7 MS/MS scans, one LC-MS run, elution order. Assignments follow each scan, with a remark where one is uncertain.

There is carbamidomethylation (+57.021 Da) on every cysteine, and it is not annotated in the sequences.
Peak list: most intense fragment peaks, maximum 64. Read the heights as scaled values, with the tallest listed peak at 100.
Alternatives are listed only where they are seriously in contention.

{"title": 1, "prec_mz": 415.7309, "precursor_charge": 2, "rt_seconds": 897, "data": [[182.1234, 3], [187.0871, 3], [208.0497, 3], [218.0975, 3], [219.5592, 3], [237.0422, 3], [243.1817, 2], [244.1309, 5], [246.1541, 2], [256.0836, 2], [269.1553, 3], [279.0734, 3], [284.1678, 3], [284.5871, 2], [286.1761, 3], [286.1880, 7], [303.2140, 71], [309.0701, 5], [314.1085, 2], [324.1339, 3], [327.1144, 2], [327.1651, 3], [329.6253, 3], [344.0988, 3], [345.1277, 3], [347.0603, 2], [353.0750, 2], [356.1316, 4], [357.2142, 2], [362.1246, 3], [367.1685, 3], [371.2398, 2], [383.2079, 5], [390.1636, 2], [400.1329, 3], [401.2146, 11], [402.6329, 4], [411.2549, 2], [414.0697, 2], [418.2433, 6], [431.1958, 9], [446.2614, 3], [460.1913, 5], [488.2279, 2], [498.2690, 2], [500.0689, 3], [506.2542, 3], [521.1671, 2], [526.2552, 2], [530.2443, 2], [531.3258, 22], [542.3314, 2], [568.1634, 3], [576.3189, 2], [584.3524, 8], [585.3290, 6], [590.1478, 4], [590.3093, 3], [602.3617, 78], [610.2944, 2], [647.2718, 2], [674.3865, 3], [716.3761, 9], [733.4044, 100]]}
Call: unknown
Observed mass: 829.447 Da

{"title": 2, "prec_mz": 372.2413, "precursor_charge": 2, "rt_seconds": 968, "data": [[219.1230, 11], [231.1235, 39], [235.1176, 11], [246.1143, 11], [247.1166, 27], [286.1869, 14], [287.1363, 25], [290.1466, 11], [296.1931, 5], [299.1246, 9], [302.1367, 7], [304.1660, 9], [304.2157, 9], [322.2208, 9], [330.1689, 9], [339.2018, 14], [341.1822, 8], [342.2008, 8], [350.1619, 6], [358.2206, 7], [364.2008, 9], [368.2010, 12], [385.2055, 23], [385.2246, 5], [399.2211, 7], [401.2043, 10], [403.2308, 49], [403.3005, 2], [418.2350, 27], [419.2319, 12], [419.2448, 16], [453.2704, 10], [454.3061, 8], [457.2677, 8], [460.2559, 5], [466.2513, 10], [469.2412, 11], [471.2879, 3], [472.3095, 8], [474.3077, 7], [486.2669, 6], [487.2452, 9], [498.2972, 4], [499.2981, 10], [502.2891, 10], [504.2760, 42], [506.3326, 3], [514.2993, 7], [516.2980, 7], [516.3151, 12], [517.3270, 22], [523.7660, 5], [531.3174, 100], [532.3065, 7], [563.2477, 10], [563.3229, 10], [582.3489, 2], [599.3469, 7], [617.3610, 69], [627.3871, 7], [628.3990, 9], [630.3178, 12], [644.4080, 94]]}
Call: no confident match
Observed mass: 742.468 Da

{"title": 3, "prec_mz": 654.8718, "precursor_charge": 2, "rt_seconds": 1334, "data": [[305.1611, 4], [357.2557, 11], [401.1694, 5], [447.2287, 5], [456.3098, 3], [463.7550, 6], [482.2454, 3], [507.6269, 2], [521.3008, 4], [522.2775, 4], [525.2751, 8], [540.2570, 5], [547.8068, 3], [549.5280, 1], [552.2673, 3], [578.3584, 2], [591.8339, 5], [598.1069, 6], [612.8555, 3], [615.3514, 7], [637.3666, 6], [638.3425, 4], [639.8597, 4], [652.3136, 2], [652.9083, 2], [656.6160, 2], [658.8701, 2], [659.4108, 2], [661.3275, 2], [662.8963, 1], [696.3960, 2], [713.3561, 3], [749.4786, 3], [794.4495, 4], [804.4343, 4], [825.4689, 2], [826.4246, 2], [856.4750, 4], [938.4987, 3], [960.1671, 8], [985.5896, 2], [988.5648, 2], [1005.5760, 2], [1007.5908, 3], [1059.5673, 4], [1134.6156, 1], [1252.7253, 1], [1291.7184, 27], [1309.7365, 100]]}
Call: no peptide assigned
Observed mass: 1307.729 Da

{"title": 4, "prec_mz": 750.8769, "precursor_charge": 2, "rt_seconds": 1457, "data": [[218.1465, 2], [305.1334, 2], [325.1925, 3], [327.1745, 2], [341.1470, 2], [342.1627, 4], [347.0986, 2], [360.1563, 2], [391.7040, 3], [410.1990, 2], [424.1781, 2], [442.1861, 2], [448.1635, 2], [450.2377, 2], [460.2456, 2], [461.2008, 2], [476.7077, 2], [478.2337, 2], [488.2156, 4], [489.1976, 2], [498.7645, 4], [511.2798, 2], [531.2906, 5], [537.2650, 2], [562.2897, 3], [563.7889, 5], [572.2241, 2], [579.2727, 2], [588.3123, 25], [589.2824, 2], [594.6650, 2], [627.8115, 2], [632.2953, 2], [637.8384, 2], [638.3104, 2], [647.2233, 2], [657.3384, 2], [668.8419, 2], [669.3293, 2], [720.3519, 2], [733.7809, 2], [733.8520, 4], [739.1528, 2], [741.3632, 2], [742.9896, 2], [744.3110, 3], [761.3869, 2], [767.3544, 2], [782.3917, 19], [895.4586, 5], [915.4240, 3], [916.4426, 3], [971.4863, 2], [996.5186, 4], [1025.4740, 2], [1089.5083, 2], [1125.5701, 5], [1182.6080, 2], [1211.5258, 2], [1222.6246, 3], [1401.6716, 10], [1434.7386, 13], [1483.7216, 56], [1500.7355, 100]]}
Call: no reliable match
Observed mass: 1499.739 Da

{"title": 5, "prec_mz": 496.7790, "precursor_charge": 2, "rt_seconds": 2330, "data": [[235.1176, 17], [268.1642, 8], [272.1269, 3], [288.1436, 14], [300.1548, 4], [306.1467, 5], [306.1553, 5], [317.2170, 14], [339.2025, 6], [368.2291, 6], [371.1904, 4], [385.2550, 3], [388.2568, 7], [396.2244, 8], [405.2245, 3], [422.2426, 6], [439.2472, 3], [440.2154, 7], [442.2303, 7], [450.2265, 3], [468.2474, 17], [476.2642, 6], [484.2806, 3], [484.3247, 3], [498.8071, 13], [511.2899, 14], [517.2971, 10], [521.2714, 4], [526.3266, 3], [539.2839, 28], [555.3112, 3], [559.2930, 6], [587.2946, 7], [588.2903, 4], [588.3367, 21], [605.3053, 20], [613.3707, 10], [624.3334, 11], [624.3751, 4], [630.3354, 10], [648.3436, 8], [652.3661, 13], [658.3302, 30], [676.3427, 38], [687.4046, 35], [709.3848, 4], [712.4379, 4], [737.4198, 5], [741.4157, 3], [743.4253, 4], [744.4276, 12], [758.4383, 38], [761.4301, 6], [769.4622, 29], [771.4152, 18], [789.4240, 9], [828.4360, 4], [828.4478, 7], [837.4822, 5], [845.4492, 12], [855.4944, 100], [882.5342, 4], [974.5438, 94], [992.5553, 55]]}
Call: none found
Observed mass: 991.543 Da

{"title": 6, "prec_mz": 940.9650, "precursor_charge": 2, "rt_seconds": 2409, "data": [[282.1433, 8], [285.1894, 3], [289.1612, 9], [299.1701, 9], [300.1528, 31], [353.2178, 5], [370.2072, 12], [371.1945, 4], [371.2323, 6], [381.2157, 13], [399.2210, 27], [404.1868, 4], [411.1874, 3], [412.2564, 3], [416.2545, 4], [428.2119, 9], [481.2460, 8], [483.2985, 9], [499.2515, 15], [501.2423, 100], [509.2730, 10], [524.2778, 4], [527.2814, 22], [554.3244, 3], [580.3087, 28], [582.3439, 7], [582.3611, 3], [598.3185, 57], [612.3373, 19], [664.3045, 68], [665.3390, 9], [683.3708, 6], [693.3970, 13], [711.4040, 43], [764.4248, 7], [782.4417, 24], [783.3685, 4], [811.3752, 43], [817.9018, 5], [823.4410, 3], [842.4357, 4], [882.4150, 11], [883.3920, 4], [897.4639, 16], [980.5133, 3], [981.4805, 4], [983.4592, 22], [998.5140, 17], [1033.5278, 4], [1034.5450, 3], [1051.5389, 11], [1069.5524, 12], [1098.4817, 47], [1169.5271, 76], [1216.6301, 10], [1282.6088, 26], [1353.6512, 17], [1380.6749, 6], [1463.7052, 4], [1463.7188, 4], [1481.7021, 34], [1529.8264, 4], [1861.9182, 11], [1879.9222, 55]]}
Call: unidentified
Observed mass: 1879.915 Da
Seems to contain ions of: EVAVQAIADTAFYPDGGR (2+, m/z 940.46): y3 (289.1612); b3 (300.1528); b4 (399.2210); y4 (404.1868); y5 (501.2423); b5 (527.2814); b6 (598.3185); y6 (664.3045); b7 (711.4040); b8 (782.4417); y7 (811.3752); y8 (882.4150); b9 (897.4639); y9 (983.4592); b10 (998.5140); b11 (1069.5524); y10 (1098.4817); y11 (1169.5271); y12 (1282.6088); y13 (1353.6512); y14 (1481.7021)

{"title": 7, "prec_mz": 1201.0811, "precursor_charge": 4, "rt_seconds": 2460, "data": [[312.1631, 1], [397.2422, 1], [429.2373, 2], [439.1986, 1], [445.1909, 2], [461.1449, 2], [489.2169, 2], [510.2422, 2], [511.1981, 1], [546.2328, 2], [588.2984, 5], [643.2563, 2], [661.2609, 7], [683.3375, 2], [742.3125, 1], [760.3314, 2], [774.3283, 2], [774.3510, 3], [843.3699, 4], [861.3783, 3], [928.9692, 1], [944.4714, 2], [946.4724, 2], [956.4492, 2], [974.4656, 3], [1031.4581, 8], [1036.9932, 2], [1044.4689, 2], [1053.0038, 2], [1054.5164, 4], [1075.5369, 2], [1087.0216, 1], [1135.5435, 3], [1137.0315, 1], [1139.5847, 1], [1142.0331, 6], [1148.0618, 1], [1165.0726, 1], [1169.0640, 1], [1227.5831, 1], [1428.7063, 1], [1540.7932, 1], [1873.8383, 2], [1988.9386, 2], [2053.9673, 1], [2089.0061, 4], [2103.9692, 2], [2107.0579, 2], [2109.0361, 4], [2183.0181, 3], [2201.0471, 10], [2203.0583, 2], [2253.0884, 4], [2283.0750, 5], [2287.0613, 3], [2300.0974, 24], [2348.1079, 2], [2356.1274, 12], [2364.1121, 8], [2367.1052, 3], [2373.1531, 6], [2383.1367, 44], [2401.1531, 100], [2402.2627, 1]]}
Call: not identified
Observed mass: 4800.295 Da

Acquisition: Sample source (organism): Caulobacter vibrioides NA1000. Washed cell pellets lysed by pressure disruption with 0.01% SDS; FASP with DTT/iodoacetamide and overnight trypsin digestion; nanoElute C18 25 cm nano-LC coupled to timsTOF Pro, DDA-PASEF, Mascot search. Digestion: trypsin. Tandem mass spectra were obtained on timsTOF Pro.